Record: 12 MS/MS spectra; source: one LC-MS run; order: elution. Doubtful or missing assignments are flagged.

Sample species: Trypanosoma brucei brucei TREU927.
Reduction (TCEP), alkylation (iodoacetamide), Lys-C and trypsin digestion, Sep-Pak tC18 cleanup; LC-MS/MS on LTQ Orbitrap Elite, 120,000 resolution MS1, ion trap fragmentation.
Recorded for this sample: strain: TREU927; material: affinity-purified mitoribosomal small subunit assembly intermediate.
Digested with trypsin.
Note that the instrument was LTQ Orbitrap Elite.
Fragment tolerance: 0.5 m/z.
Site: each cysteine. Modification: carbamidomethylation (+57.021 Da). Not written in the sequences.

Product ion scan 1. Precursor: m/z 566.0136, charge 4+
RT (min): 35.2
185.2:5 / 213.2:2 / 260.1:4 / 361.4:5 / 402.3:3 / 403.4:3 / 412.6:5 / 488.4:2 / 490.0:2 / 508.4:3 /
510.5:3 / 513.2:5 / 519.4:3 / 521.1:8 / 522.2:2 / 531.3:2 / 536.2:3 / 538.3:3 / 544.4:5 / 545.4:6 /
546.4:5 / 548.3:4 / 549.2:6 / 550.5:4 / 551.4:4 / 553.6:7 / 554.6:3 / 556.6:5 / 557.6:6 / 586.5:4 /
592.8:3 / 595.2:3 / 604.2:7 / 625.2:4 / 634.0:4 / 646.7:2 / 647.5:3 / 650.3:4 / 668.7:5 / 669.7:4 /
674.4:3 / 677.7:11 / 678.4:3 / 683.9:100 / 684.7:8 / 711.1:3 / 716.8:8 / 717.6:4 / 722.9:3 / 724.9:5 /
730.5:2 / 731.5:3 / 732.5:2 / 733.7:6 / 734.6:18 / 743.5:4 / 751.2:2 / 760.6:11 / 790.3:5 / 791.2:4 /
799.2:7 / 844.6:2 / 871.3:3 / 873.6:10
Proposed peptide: LVTGDKGEHNILFDYCVSR + a calcium ion in place of two protons (+37.947 Da) (site open), 0.90
Explained peaks: 521.1: y(4), 799.2: y(6) +DY, 716.8: y(18)+++, 677.7: y(17)-H2O+++, 683.9: y(5) or y(17)+++, 522.2: y(4) M+1

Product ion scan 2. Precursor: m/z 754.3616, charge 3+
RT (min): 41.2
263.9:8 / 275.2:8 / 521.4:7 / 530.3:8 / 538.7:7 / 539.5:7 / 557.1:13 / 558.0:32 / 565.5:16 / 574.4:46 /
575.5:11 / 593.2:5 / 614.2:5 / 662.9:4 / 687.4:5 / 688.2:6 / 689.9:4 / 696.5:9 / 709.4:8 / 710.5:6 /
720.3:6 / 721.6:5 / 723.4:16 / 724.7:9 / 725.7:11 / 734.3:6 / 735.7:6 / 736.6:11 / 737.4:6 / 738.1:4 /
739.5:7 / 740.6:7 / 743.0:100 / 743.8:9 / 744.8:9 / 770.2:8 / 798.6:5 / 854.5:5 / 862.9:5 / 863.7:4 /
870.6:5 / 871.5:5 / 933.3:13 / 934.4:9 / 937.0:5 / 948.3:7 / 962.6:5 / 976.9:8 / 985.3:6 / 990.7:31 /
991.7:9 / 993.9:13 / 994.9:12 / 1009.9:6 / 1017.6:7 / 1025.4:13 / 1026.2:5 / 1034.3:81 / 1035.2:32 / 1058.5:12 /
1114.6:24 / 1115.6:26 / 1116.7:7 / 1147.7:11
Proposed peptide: GHSN[Deamidated]GRVPGVNAPFFGEFDQK, 0.95
Mass error: -1.4 ppm | Backbone bonds with an ion: 11 of 20
Explained peaks: 275.2: y(2) +QK, 723.4: y(6), 870.6: y(7) +F, 1017.6: y(8) +F, 1114.6: y(9) +P, 558.0: y(9)++, 933.3: y(17)++, 990.7: y(18)++ +N[Deamidated], 1034.3: y(19)++ +S, 709.4: b(7), 962.6: b(10) +PGV, 1147.7: b(12) +NA, 574.4: b(12)++, 696.5: b(14)++ +PF, 770.2: b(15)++ +F, 798.6: b(16)++ +G, 993.9: b(19)++ +EFD, 565.5: b(12)-H2O++

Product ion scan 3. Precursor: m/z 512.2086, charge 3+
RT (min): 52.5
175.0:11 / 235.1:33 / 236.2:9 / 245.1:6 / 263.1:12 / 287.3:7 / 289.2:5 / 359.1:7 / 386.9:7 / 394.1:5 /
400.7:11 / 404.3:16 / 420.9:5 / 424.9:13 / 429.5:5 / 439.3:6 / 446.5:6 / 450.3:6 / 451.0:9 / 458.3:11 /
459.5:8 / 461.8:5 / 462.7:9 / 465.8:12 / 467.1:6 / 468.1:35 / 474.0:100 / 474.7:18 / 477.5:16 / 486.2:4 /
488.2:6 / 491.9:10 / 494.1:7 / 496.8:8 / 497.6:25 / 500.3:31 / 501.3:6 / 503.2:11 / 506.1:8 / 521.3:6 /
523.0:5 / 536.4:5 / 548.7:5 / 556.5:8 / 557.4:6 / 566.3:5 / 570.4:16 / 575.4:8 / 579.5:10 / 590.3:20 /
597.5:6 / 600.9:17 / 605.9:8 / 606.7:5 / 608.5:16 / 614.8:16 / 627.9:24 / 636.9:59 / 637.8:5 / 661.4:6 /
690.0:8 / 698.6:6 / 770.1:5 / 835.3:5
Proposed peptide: DFDELDTAWTQR with a calcium ion in place of two protons (+37.947 Da); the site is not settled, 0.90
Explained peaks: 175.0: y(1) +R, 404.3: y(3) +TQ, 590.3: y(4) +W, 661.4: y(5) +A, 458.3: y(7)++ +D[Cation:Ca]T, 579.5: y(9)++ +EL, 636.9: y(10)++ +D, 263.1: b(2) +DF, 566.3: b(9)++, 570.4: y(9)-H2O++, 627.9: y(10)-H2O++, 245.1: b(2)-H2O, 235.1: a(2)

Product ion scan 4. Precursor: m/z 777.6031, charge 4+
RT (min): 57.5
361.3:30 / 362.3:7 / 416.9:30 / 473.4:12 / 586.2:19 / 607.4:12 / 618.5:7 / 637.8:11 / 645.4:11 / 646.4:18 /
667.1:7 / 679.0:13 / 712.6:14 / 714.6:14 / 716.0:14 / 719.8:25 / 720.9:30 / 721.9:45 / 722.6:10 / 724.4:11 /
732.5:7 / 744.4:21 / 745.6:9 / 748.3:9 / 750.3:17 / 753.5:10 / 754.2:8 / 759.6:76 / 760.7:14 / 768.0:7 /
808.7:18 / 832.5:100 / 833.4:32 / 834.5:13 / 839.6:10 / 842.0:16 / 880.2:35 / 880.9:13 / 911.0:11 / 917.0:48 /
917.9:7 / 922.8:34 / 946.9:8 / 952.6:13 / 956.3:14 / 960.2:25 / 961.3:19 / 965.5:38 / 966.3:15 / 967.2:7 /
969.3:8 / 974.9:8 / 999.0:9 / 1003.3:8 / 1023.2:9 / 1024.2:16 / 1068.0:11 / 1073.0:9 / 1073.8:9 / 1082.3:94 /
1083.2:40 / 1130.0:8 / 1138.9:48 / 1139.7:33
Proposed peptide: LTQQDVDNASGQAHSFISPQLPQMDWR with a calcium ion in place of two protons (+37.947 Da) (unlocalised), 0.90
Explained peaks: 361.3: y(2) +WR, 607.4: y(4) +MD, 832.5: y(6) +PQ, 416.9: y(6)++, 473.4: y(7)++ +L, 759.6: y(12)++, 808.7: y(21)+++, 880.2: y(23)+++ +DV, 922.8: y(24)+++ +Q, 965.5: y(25)+++ +Q, 586.2: b(5), 952.6: b(8) +VD[Cation:Ca]N, 969.3: b(18)++, 1082.3: b(20)++ +PQ, 1138.9: b(21)++ +L, 362.3: y(2) M+1, 833.4: y(6) M+1

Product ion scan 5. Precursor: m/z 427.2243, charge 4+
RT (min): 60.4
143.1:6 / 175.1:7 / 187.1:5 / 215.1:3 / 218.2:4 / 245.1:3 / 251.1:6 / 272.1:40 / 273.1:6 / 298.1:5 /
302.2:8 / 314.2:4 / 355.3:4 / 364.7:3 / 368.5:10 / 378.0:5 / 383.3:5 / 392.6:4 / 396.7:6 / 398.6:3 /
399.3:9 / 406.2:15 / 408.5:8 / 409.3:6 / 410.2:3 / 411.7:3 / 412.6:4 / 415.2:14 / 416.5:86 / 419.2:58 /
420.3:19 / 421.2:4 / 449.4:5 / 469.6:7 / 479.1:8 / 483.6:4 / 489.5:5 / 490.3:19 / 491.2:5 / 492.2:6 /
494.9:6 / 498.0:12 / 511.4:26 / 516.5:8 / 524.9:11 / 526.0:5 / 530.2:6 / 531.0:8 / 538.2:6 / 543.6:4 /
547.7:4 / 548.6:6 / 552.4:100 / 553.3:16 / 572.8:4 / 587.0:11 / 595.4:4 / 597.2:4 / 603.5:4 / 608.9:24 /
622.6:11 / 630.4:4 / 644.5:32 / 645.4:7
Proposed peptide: TLEQFVPLHLAFPR + a calcium ion in place of two protons (+37.947 Da) (site open), 0.90
Explained peaks: 175.1: y(1) +R, 272.1: y(2) +P, 419.2: y(3) +F, 490.3: y(4) +A, 603.5: y(5) +L, 498.0: y(12)+++, 215.1: b(2) +TL, 552.4: b(9)++, 608.9: b(10)++ +L, 644.5: b(11)++ +A, 420.3: y(3) M+1, 491.2: y(4) M+1

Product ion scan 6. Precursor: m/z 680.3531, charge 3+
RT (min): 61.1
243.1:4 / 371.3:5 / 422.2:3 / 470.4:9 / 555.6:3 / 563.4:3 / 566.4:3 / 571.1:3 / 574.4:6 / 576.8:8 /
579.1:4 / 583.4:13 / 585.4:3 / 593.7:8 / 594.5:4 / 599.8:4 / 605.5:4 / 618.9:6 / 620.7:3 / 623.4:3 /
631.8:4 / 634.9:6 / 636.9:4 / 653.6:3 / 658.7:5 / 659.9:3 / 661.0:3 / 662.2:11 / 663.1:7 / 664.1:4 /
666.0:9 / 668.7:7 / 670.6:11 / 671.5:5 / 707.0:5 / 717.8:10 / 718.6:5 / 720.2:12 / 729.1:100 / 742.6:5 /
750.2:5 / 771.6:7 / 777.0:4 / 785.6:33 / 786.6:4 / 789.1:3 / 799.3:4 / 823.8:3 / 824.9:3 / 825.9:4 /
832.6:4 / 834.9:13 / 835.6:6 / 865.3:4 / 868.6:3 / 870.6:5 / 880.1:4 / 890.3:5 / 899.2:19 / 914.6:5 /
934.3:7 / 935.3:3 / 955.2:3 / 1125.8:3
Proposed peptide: IEQVLPPDPSAVTFFQTK, carrying a sodium ion in place of a proton (+21.982 Da) at an undetermined site, 0.90
Explained peaks: 670.6: y(5), 771.6: y(6) +T, 870.6: y(7) +V, 1125.8: y(10) +PSA, 563.4: y(10)++, 729.1: y(13)++ +PPD[Cation:Na], 785.6: y(14)++ +L, 834.9: y(15)++ +V, 899.2: y(16)++ +Q, 371.3: b(3) +IEQ, 470.4: b(4) +V, 583.4: b(5) +L, 914.6: b(8) +PPD[Cation:Na], 585.4: b(11)++ +PSA, 832.6: b(15)++, 720.2: y(13)-H2O++, 671.5: y(5) M+1

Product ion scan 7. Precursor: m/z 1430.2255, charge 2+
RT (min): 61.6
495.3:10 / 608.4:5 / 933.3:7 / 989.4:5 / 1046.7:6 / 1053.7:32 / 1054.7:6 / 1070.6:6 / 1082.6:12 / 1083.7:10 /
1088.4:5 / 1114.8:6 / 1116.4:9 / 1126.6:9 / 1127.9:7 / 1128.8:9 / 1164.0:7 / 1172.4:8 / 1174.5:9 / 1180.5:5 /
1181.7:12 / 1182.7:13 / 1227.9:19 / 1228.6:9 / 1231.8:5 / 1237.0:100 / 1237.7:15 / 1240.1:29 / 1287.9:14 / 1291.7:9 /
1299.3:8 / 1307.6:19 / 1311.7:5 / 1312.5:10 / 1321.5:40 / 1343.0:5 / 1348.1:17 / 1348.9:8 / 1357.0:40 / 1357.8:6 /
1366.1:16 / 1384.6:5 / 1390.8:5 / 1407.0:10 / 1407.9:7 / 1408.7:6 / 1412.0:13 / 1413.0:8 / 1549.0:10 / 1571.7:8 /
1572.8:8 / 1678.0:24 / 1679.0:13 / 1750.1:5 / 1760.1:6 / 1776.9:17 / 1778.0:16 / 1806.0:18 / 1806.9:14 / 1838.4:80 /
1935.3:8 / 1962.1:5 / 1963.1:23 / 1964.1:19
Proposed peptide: GTLDLGAGVLRPHFNEVWCQLNYAK as its M+1 isotope, 0.40 / GTLDLGAGVLRPHFNEVWCQ[Deamidated]LNYAK, 0.35 / GTLDLGAGVLRPHFN[Deamidated]EVWCQLNYAK, 0.20
Either deamidation, or the instrument picked a heavier isotope.
Explained peaks under the best match: 495.3: y(4), 608.4: y(5) +L, 1082.6: y(8) +WCQ, 1181.7: y(9) +V, 1571.7: y(12) +FNE, 1806.0: y(14) +PH, 1962.1: y(15) +R, 1116.4: y(18)++ +GVL, 1237.0: y(21)++ +LGA, 1053.7: b(11), 1287.9: b(13) +PH, 1549.0: b(15) +FN, 1678.0: b(16) +E, 1776.9: b(17) +V, 1963.1: b(18) +W, 1182.7: b(21)++ +CQL, 1321.5: b(23)++ +NY, 1357.0: b(24)++ +A, 1227.9: y(21)-H2O++, 1760.1: b(17)-NH3, 1054.7: b(11) M+1, 1083.7: y(8) M+1, 1572.8: y(12) M+1, 1679.0: b(16) M+1, 1778.0: b(17) M+1, 1806.9: y(14) M+1, 1964.1: b(18) M+1

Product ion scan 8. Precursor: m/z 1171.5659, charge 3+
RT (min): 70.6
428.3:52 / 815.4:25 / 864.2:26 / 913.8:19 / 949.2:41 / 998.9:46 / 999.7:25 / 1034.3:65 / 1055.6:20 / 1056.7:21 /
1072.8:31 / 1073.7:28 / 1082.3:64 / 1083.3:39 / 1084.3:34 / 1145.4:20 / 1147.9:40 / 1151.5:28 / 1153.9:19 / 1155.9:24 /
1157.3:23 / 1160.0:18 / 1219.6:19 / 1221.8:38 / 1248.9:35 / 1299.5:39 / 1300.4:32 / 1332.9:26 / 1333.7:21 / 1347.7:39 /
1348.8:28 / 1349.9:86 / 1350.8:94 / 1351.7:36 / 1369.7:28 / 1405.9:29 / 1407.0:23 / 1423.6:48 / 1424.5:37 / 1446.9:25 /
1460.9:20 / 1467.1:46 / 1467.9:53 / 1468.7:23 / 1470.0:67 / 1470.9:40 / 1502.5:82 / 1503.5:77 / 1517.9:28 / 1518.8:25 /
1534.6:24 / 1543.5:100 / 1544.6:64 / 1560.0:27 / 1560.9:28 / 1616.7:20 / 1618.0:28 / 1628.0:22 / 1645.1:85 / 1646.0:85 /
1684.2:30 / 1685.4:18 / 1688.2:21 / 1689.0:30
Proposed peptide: HSGLDASFTTTTMPQEVAVAVCDQQIQFPAIK + a sodium ion in place of a proton (+21.982 Da) (site open), 0.90
Explained peaks: 428.3: y(4), 1072.8: y(9), 1347.7: y(11) +CD, 1446.9: y(12) +V, 1517.9: y(13) +A, 1082.3: y(19)++, 1147.9: y(20)++ +M, 1248.9: y(22)++ +TT, 1299.5: y(23)++ +T, 1349.9: y(24)++ +T, 1423.6: y(25)++ +F, 1467.1: y(26)++ +S, 1502.5: y(27)++ +A, 1560.0: y(28)++ +D, 1645.1: y(30)++ +GL, 815.4: b(8), 1219.6: b(12), 1350.8: b(13) +M, 864.2: b(16)++ +PQE[Cation:Na], 913.8: b(17)++ +V, 949.2: b(18)++ +A, 998.9: b(19)++ +V, 1034.3: b(20)++ +A, 1405.9: b(26)++, 1470.0: b(27)++ +Q, 1543.5: b(28)++ +F, 1684.2: b(31)++ +PAI, 1055.6: y(9)-NH3, 1460.9: b(27)-H2O++, 1616.7: y(14) or y(29)++, 1348.8: y(11) M+1, 1351.7: b(13) M+1, 1518.8: y(13) M+1

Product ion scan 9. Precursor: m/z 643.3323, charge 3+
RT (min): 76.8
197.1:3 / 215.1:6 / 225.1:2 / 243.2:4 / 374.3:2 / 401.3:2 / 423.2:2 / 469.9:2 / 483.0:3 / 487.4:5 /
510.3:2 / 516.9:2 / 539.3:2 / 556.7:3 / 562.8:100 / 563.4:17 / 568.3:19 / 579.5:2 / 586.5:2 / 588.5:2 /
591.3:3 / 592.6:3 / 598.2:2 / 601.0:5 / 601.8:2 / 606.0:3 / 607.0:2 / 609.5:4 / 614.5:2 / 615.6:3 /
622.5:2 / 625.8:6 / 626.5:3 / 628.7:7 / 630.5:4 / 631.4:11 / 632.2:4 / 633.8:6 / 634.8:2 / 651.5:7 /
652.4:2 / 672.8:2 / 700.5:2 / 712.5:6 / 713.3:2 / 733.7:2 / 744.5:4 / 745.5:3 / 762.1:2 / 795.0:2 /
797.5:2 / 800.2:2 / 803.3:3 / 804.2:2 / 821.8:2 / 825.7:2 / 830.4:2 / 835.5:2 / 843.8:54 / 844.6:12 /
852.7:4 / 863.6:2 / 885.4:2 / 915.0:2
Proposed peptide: EIPTWTTDVYNVLLNK with a sodium ion in place of a proton (+21.982 Da); the site is not settled, 0.90
Explained peaks: 487.4: y(4), 586.5: y(5) +V, 700.5: y(6) +N, 863.6: y(7) +Y, 601.0: y(10)++ +TD[Cation:Na]V, 651.5: y(11)++ +T, 744.5: y(12)++ +W, 795.0: y(13)++ +T, 843.8: y(14)++ +P, 568.3: y(5)-H2O, 215.1: a(2)

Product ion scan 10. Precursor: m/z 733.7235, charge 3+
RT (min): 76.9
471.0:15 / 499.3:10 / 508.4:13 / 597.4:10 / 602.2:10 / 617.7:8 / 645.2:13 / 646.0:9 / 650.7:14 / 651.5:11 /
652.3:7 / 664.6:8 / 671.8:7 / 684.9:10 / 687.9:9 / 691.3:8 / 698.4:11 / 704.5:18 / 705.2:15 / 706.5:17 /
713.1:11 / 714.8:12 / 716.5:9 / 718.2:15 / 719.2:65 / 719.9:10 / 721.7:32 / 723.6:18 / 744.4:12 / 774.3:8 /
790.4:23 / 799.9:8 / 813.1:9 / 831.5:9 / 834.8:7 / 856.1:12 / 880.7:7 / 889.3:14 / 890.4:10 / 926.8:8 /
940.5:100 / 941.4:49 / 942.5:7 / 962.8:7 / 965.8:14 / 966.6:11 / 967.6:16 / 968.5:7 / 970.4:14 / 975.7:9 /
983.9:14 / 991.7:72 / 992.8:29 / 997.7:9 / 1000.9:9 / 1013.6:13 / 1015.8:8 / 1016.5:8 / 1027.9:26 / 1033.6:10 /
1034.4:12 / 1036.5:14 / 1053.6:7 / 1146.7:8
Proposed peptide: LRWEFVTTLLPVFGGNEAK, carrying a sodium ion in place of a proton (+21.982 Da) at an undetermined site, 0.40 / other, 0.60
Explained peaks: 597.4: y(6), 744.4: y(7) +F, 940.5: y(9) +PV, 471.0: y(9)++, 1053.6: y(10) +L, 684.9: y(13)++ +TTL, 965.8: y(17)++, 831.5: b(6), 1033.6: b(8) +TT, 1146.7: b(9) +L, 991.7: b(17)++, 1016.5: b(8)-NH3, 941.4: y(9) M+1

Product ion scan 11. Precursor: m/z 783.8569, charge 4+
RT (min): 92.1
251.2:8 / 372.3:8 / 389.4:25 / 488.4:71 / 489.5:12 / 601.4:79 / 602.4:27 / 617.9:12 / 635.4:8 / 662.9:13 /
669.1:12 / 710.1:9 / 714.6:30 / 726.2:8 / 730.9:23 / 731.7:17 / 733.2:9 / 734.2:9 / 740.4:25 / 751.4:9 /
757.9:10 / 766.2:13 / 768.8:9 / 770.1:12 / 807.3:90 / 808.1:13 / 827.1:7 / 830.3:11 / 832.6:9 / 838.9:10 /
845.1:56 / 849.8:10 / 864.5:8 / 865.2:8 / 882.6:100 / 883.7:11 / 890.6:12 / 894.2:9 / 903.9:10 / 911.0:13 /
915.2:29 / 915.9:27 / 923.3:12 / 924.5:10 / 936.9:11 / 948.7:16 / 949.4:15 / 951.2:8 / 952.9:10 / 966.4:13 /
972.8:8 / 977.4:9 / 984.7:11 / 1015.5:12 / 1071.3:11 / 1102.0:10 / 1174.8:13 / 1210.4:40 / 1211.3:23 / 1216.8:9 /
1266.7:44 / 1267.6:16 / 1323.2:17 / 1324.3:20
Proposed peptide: FMADHTLQCVEPEFECWEALLVTLR with a potassium ion in place of a proton (+37.956 Da) (unlocalised), 0.40 / other, 0.60
Explained peaks: 389.4: y(3) +TLR, 488.4: y(4) +V, 601.4: y(5) +L, 714.6: y(6) +L, 936.9: b(15)++, 1174.8: b(18)++ +CWE, 1210.4: b(19)++ +A, 1266.7: b(20)++ +L, 1323.2: b(21)++ +L, 372.3: y(3)-NH3, 726.2: b(12)-NH3++, 251.2: a(2), 489.5: y(4) M+1, 602.4: y(5) M+1

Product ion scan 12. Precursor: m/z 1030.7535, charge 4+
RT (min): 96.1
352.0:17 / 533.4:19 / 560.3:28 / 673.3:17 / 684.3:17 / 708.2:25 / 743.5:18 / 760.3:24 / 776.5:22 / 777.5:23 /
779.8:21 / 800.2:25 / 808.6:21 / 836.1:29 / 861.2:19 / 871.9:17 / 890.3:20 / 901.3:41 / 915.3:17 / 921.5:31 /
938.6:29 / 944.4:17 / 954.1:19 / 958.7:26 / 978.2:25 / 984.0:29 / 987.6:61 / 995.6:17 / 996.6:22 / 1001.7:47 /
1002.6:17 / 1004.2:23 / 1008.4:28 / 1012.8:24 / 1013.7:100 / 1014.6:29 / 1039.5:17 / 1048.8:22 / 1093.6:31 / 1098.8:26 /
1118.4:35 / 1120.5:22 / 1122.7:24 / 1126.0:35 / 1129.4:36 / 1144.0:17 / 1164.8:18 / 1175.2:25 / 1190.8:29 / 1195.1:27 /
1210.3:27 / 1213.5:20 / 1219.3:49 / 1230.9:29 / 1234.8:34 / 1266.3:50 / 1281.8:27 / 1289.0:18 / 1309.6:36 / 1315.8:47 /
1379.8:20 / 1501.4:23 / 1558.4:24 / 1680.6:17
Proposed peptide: HLYAQHPYAWFAIASESNVAAMESLAAALNMSIQQER as its M+1 isotope, 0.65 / HLYAQ[Deamidated]HPYAWFAIASESNVAAMESLAAALNMSIQQER, 0.10 / HLYAQHPYAWFAIASESN[Deamidated]VAAMESLAAALNMSIQQER, 0.05 / other, 0.20
Explained peaks under the best match: 560.3: y(4), 673.3: y(5) +I, 760.3: y(6) +S, 1118.4: y(9) +LNM, 708.2: b(11)++, 800.2: b(13)++ +AI, 1093.6: b(19)++, 1129.4: b(20)++ +A, 1164.8: b(21)++ +A, 954.1: b(26)+++, 1501.4: b(28)++ +AA, 1680.6: b(31)++ +LNM, 1315.8: b(36)+++, 743.5: b(12)++ or y(6)-NH3